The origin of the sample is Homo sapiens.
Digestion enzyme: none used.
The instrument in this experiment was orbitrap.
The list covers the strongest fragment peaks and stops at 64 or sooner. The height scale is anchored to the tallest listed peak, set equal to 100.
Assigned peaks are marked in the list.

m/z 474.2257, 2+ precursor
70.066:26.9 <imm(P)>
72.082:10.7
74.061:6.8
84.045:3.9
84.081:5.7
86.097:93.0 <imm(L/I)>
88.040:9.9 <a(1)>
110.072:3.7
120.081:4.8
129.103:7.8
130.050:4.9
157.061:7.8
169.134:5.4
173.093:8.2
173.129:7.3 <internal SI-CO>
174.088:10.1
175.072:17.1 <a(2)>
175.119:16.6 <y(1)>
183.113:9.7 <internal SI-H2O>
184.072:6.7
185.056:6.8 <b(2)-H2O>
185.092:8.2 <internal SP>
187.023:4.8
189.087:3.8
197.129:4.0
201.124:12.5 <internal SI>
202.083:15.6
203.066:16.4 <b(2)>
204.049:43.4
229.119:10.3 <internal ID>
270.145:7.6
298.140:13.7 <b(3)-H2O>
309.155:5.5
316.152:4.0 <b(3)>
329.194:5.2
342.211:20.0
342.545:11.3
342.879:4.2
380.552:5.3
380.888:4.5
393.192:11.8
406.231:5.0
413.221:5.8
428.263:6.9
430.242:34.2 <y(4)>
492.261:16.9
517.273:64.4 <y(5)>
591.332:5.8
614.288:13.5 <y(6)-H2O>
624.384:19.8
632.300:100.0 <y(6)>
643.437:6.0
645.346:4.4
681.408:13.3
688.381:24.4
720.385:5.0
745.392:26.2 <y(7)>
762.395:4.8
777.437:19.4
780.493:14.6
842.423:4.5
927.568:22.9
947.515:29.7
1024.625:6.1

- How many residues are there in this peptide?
  Length: 9 residues.

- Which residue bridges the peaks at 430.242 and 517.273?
  That is a gap of 87.031, so it matches serine (S) (residue mass 87.032).

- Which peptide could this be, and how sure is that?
  DSIDSPSAR
Confidence: firm

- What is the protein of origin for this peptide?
  Rho family-interacting cell polarization regulator 1 (RIPOR1, Q6ZS17), residues 882 to 890.